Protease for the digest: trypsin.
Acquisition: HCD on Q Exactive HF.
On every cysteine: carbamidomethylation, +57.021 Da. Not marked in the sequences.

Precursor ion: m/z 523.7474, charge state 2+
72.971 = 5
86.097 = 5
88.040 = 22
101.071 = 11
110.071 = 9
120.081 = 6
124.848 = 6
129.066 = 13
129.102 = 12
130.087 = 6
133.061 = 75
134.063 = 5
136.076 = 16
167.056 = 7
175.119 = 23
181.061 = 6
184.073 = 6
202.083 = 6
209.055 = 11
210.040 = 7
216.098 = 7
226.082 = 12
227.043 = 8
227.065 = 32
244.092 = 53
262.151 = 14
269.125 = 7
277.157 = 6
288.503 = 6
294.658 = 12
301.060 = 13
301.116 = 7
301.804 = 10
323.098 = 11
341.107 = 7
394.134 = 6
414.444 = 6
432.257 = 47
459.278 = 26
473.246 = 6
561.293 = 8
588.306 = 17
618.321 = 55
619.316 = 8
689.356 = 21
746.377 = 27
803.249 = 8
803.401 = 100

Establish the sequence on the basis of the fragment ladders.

Precursor: m/z 523.7474; charge: 2+; neutral mass: 1045.480 Da.

For the y series, read from the C-terminus and start from water plus a proton (19.018):
y1 175.119: +156.101 = R
y2 262.151: +87.032 = S
y4 432.257: +170.106 = a gap consistent with A + V, or G + L/I
y5 561.293: +129.036 = E
y6 618.321: +57.028 = G
y7 689.356: +71.035 = A
y8 746.377: +57.021 = G
y9 803.401: +57.024 = G
Step from the last y ion to MH+: 243.09 = a gap consistent with D + Q, or E + N, or G + W

b series, read from the N-terminus, beginning at a proton (1.007):
b2 244.092: +243.085 = a gap consistent with D + Q, or E + N, or G + W
b3 301.116: +57.024 = G

Result: [243.085]GGAGE[170.106]SR, incomplete where a mass is shown.

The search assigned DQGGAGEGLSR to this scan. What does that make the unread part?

Gap 243.085 -> DQ (243.086)
Gap 170.106 -> GL (170.106)
Peptide mass: 1045.479 Da (calculated).

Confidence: confident
Matched peaks: 86.10: Imm-L/I, 88.04: a1, 101.07: Imm-Q, 129.07: internal-GA, 175.12: y1, 216.10: a2, 226.08: b2-H2O, 227.07: b2-NH3, 244.09: b2, 262.15: y2, 301.12: b3, 341.11: b4-NH3, 432.26: y4, 561.29: y5, 618.32: y6, 689.36: y7, 746.38: y8, 803.40: y9